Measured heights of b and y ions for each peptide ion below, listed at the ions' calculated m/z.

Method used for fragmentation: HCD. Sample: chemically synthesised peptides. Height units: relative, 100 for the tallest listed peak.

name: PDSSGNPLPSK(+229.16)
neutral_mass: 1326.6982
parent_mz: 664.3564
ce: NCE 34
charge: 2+
m_z: [1028.59, 941.56, 884.54, 770.50, 768.35, 673.44, 655.27, 560.36, 558.22, 463.31, 444.17, 387.15, 376.28, 300.12, 213.09]
relInt: [1, 2, 3, 52, 4, 10, 2, 100, 15, 7, 4, 2, 13, 8, 9]
label: ["y(8)", "y(7)", "y(6)", "y(5)", "b(8)", "y(4)", "b(7)", "y(3)", "b(6)", "y(2)", "b(5)", "b(4)", "y(1)", "b(3)", "b(2)"]

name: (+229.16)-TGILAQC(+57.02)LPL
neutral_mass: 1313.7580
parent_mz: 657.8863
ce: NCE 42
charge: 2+
m_z: [973.53, 813.50, 685.44, 614.41, 501.32, 388.24, 342.24, 331.22, 229.15]
relInt: [10, 32, 51, 82, 70, 18, 1, 7, 100]
label: ["b(7)", "b(6)", "b(5)", "b(4)", "b(3)", "b(2)", "y(3)", "b(1)", "y(2)"]

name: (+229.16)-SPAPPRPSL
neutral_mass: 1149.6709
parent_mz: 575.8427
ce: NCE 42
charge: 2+
m_z: [835.50, 834.48, 737.43, 679.40, 666.39, 582.34, 569.34, 510.30, 485.29, 472.29, 466.78, 418.25, 414.26, 333.70, 317.20, 316.19, 219.13, 132.10]
relInt: [26, 58, 8, 4, 25, 5, 7, 6, 100, 3, 4, 31, 2, 4, 64, 25, 9, 4]
label: ["b(6)", "y(8)", "y(7)", "b(5)", "y(6)", "b(4)", "y(5)", "b(8)(2+)", "b(3)", "y(4)", "b(7)(2+)", "b(6)(2+)", "b(2)", "y(6)(2+)", "b(1)", "y(3)", "y(2)", "y(1)"]

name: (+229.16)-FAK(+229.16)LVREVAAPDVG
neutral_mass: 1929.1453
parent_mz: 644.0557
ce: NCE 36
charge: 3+
m_z: [878.53, 772.49, 736.97, 701.45, 651.92, 587.40, 509.35, 459.81, 387.19, 377.24, 175.11]
relInt: [100, 57, 50, 18, 11, 4, 4, 4, 25, 4, 18]
label: ["b(12)(2+)", "b(10)(2+)", "b(9)(2+)", "b(8)(2+)", "b(7)(2+)", "b(6)(2+)", "b(5)(2+)", "b(4)(2+)", "y(4)", "b(1)", "y(2)"]